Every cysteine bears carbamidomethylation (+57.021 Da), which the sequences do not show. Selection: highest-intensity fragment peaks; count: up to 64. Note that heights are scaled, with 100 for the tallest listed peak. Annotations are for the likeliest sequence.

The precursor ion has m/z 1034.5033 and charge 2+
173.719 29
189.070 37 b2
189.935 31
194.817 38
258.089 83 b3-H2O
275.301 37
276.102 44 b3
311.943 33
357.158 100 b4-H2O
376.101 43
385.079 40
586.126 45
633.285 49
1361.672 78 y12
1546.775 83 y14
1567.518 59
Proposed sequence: GMSVFGQTEDNQTIQATIK
Confidence: low, 60%
Other possibilities: anything else, low, 40%
Observed mass: 2066.992 Da

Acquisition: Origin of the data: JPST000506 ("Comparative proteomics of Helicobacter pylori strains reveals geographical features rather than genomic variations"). The sample: organism: Helicobacter pylori. Digestion: trypsin.